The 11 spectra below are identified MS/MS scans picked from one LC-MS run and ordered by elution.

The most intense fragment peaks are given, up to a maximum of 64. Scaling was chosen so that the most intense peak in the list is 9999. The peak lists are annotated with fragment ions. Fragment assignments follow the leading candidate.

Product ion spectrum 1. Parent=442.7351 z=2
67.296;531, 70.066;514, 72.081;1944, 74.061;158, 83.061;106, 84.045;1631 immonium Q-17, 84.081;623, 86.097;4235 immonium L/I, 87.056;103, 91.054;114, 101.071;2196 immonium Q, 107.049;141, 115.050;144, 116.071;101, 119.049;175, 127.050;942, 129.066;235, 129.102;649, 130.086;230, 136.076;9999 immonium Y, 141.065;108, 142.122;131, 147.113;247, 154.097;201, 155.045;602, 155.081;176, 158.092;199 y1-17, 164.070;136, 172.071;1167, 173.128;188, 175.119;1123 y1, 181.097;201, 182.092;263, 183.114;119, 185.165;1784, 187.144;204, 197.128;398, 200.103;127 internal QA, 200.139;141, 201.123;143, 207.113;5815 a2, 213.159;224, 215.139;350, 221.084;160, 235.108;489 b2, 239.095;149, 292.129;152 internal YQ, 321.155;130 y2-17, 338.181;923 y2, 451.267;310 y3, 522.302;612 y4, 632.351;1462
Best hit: AYQALYR
Conf.: 95%
Modifications: none | Error: +0.5 ppm | Explained intensity: 65% | Measured neutral mass: 883.456 Da

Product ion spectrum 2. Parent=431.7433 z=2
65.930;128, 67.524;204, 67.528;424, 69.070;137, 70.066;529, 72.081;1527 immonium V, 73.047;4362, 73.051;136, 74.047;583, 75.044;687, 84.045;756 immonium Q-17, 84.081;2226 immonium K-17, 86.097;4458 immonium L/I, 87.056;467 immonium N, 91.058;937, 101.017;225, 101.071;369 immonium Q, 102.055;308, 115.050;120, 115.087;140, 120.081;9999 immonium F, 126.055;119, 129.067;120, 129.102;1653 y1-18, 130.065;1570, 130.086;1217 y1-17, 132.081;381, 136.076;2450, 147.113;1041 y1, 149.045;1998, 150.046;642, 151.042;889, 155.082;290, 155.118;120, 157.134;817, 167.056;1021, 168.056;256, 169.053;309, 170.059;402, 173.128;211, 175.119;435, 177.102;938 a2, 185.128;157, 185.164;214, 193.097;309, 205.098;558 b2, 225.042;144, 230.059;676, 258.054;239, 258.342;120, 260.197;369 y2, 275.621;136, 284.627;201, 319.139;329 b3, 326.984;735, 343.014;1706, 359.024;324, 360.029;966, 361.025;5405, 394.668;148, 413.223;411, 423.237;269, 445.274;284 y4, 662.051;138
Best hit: FGNVGQLK
Conf.: 95%
Modifications: none | Error: +1.4 ppm | Explained intensity: 44% | Measured neutral mass: 861.472 Da

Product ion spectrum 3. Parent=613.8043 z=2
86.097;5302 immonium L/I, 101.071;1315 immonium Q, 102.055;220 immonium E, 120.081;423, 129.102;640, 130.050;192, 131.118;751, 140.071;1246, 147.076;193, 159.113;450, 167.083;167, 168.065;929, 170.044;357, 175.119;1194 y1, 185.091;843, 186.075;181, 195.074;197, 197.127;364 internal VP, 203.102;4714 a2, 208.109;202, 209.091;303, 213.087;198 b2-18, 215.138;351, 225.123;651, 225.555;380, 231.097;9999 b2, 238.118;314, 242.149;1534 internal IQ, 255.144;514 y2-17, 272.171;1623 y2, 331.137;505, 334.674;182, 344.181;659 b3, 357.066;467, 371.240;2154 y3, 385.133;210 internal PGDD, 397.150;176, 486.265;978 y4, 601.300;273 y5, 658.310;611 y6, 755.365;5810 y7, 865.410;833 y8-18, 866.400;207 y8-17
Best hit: TEIQPGDDVPR
Conf.: 99%
Modifications: none | Error: +0.1 ppm | Explained intensity: 79% | Measured neutral mass: 1225.594 Da

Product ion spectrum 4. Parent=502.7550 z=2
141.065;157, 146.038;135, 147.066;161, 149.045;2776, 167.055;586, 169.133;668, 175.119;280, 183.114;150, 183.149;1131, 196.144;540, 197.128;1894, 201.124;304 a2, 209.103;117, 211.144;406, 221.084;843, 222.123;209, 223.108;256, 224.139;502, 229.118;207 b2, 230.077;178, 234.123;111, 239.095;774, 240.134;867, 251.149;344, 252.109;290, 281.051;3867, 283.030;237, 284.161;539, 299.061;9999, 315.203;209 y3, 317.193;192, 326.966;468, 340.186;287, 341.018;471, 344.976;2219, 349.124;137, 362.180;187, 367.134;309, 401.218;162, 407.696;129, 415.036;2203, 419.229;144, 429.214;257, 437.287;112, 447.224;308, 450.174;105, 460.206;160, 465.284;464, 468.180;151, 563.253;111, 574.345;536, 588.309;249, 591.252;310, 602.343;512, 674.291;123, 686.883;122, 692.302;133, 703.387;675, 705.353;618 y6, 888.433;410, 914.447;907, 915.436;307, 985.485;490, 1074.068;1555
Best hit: LDANEFPAK
Conf.: 90%
Modifications: none | Error: -2.0 ppm | Explained intensity: 3% | Measured neutral mass: 1003.495 Da

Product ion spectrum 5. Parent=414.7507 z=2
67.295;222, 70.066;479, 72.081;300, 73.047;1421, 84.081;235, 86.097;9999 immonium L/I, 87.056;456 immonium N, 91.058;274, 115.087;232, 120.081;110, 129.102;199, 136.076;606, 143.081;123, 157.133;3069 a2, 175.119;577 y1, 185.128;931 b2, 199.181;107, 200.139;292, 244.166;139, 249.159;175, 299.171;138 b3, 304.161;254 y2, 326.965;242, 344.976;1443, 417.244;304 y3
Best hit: LANLLER
Conf.: 98%
Modifications: none | Error: +0.4 ppm | Explained intensity: 70% | Measured neutral mass: 827.487 Da

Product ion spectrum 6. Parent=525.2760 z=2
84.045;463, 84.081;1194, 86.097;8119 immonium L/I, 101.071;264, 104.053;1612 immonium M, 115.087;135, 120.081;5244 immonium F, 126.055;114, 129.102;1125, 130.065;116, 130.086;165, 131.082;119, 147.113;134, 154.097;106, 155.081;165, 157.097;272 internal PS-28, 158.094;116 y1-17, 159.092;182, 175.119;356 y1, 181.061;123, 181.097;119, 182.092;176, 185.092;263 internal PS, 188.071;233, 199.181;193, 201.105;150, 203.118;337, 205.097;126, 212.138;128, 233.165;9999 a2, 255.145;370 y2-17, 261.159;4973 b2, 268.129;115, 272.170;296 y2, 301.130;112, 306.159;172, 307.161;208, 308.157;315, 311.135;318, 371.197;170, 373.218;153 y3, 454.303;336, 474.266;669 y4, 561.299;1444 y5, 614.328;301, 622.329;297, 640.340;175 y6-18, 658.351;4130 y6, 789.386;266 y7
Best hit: IFMPSTTPR
Conf.: 99%
Modifications: none | Error: -0.1 ppm | Explained intensity: 82% | Measured neutral mass: 1048.537 Da

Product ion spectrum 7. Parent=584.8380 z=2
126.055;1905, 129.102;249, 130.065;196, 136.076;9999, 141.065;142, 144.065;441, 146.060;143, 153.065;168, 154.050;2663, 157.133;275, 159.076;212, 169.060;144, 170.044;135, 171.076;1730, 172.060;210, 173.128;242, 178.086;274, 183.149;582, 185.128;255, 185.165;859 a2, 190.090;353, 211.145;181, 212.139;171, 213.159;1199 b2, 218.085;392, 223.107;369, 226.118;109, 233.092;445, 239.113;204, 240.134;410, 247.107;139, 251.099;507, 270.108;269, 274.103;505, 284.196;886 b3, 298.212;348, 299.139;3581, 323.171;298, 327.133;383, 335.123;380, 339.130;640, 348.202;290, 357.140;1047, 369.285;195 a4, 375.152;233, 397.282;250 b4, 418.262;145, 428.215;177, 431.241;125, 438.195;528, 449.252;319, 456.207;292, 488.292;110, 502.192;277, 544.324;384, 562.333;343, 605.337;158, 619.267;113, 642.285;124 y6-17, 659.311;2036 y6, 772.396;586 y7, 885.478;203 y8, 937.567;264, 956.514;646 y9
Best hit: VLAIIPSNGER
Conf.: 90%
Modifications: none | Error: +0.2 ppm | Explained intensity: 17% | Measured neutral mass: 1167.661 Da

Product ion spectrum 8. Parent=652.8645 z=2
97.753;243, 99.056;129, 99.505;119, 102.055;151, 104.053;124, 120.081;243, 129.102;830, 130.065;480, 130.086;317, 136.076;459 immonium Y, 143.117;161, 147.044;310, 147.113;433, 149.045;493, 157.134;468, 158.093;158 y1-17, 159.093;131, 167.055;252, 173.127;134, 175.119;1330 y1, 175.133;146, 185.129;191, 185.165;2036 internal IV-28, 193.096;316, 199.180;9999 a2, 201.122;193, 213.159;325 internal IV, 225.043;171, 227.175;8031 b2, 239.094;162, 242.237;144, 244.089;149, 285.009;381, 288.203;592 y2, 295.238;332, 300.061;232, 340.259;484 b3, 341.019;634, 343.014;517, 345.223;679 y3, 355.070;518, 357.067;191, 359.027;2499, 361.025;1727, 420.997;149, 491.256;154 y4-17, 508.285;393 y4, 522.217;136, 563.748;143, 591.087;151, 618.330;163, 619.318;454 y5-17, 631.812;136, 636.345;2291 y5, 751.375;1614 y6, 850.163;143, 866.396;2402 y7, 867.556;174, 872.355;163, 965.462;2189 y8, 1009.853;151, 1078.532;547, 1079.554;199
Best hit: ILIVDDQYGIR
Conf.: 99%
Modifications: none | Error: +0.6 ppm | Explained intensity: 68% | Measured neutral mass: 1303.714 Da

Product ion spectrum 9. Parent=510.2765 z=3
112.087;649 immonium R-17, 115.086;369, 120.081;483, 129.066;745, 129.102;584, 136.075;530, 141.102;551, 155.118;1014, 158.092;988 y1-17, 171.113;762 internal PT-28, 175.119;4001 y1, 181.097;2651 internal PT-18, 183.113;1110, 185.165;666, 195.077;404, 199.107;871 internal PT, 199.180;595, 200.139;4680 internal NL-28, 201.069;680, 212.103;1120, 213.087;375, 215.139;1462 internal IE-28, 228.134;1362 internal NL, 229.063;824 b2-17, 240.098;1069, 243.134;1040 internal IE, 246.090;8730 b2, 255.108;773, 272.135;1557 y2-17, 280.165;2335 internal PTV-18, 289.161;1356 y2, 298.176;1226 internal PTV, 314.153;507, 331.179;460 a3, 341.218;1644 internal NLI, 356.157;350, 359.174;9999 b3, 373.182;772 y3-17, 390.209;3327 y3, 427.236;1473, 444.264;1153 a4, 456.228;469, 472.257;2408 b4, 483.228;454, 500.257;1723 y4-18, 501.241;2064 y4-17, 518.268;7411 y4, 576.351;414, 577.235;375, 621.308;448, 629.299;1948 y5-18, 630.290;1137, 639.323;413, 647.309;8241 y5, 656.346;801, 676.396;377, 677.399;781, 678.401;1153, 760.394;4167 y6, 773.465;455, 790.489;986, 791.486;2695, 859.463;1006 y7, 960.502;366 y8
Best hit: MNLIPTVIEQTNR
Conf.: 99%
Modifications: none | Error: -0.2 ppm | Explained intensity: 77% | Measured neutral mass: 1527.808 Da

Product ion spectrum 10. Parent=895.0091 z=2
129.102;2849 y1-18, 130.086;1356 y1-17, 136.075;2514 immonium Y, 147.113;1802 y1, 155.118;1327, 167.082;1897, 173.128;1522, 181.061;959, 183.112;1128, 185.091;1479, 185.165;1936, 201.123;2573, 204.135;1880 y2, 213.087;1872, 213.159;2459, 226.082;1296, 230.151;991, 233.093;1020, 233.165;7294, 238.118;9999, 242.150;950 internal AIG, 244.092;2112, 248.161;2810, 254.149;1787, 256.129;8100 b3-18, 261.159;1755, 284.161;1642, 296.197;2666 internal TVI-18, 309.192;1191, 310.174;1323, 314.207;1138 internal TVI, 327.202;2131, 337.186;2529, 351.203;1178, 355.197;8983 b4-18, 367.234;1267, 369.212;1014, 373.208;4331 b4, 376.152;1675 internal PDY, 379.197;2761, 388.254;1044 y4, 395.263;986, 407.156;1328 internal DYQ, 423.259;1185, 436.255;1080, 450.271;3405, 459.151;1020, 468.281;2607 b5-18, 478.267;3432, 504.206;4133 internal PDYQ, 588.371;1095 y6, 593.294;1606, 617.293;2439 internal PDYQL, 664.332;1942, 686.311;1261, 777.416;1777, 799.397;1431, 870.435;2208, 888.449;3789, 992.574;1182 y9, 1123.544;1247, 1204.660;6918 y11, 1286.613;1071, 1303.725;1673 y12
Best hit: ATTVIVPDYQLSLAIGK
Conf.: 99%
Modifications: none | Error: +0.2 ppm | Explained intensity: 41% | Measured neutral mass: 1788.004 Da
Probable co-eluting peptide: FIQDYSMQIADVMTK, charge 2, m/z 895.43; its peaks: y2 248.161, b2 261.159, y4 478.267, y5 593.294, y6 664.332, y7 777.416, y10 1123.544, y11 1286.613

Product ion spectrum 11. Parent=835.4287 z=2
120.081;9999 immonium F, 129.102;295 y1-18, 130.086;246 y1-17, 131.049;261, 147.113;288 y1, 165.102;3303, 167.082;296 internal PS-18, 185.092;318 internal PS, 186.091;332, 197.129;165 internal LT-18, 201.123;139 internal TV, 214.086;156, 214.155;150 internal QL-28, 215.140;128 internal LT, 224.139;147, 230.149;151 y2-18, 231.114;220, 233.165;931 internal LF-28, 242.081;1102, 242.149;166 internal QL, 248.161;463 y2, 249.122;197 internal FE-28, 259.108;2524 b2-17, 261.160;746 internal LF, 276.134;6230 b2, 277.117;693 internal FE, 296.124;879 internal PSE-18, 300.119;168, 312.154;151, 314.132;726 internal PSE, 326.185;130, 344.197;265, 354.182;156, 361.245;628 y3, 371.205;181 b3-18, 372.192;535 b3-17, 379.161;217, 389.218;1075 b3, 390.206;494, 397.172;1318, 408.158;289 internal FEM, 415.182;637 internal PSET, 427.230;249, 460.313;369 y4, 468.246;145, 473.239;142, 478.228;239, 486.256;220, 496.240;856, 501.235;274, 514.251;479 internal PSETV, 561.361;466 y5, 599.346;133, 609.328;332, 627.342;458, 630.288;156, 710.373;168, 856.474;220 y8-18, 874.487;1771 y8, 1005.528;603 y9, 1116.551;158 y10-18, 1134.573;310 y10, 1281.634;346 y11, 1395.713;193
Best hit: FQLFEMPSETVLTK
Conf.: 99%
Modifications: none | Error: -0.3 ppm | Explained intensity: 74% | Measured neutral mass: 1668.843 Da

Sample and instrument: The analysed material came from Priestia megaterium NBRC 15308 = ATCC 14581. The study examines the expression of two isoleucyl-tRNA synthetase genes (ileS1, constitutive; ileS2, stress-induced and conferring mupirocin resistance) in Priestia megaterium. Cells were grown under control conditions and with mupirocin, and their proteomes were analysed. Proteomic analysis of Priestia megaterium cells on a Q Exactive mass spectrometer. Experimental condition: strain: NBRC 15308 (ATCC 14581). Enzyme: trypsin. Instrument: Q Exactive.